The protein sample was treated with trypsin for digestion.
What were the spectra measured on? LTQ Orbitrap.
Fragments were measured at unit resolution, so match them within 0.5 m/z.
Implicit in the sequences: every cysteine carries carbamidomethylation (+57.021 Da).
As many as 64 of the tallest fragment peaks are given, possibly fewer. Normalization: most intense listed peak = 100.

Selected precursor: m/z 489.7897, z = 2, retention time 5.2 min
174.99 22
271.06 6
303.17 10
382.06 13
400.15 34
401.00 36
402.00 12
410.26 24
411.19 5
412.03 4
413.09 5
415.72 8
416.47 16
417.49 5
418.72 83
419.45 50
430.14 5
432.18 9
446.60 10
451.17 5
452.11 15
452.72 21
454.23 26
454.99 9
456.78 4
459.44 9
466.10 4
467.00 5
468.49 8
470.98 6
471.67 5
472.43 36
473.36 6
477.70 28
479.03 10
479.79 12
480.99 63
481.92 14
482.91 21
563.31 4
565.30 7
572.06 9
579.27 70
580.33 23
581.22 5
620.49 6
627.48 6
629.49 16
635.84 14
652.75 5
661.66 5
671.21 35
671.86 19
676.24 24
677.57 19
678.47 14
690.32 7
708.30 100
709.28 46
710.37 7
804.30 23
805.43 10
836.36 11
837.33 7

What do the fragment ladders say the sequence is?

The precursor, m/z 489.7897 with charge state 2+, has neutral mass 977.565 Da.

The y ions, taken from the C-terminus, build up from water plus a proton (19.018):
y1 174.99: +155.97 = R
y2 303.17: +128.18 = K/Q
y4 579.27: +276.10 = perhaps E + F, or E + M(+15.99), or L/I + Y (order unknown)
y5 708.30: +129.03 = E
y6 836.36: +128.06 = K/Q
Last y -> MH+ (whole peptide): 142.21 = a mass that would fit A + A

b fragments, read from the N-terminus, starting with one proton (1.007):
b ion 271.06: +270.05 = perhaps N + R (order unknown)
b ion 400.15: +129.09 = E
b ion 563.31: +163.16 = Y
b ion 676.24: +112.93 = L/I
b ion 804.30: +128.06 = K/Q
Subtract the last b ion from the whole peptide (MH+, less water): 156.26 = R

Putting the steps together: (142.21 Da)(K/Q)EYL(K/Q)R. This is not a full sequence. I and L are not distinguished.

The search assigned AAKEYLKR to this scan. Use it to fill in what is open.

142.21: AA, 142.074 by calculation
Peptide mass: 977.566 Da (calculated).

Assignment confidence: firm, 99%
Fragment matches: 708.30 -> y5, 418.72 -> y6 2+, 579.27 -> y4, 480.99 -> prec-H2O 2+, 709.28 -> y5 iso1, 400.15 -> b4, 454.23 -> y7 2+, 676.24 -> b6, 804.30 -> b7, 580.33 -> y4 iso1, 174.99 -> y1, 382.06 -> b4-H2O, 836.36 -> y6, 303.17 -> y2, 805.43 -> b7 iso1, 690.32 -> y5-H2O, 837.33 -> y6 iso1, 271.06 -> b3, 563.31 -> b5